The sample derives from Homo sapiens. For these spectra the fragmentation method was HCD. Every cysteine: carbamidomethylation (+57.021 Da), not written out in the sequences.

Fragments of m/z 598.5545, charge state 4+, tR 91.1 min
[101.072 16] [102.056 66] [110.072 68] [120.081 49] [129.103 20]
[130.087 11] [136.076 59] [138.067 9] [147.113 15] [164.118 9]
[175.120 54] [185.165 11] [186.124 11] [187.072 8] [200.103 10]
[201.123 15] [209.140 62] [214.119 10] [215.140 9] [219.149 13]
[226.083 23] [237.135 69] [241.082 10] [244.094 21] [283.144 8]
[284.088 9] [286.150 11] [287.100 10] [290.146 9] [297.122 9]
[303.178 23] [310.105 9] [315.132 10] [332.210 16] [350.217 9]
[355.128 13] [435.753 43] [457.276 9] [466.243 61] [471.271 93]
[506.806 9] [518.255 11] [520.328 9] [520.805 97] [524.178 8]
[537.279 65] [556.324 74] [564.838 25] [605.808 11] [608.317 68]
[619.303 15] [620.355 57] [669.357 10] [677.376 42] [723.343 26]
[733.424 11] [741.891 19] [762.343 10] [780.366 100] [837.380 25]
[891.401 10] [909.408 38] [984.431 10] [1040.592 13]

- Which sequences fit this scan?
  HVLGLVNHAVAQNEEGDAAYQR, 99%

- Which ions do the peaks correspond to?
  780.366 → y7+
520.805 → b10++
471.271 → b9++
556.324 → b11++
237.135 → b2+
110.072 → imm H
608.317 → y5+
102.056 → imm E
537.279 → y4+
209.140 → a2+
466.243 → y3+
136.076 → imm Y
620.355 → b12++
175.120 → y1+
435.753 → b8++
677.376 → b13++
909.408 → y8+
723.343 → y6+
226.083 → internal NE-H2O
303.178 → y2+
244.094 → internal NE
741.891 → b14++
332.210 → b3-H2O+
101.072 → imm Q
186.124 → internal VN-CO
286.150 → y2-NH3+
214.119 → internal VN
200.103 → internal AQ
315.132 → internal GDAA
891.401 → y8-H2O+
520.328 → b5+
350.217 → b3+
187.072 → internal EG

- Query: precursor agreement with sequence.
  Computed m/z 598.5505, giving +6.8 ppm error.

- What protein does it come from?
  Enoyl-CoA hydratase domain-containing protein 2, mitochondrial (ECHDC2, Q86YB7), residues 202 to 223.

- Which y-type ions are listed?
  y1, y2, y3, y4, y5, y6, y7 and y8.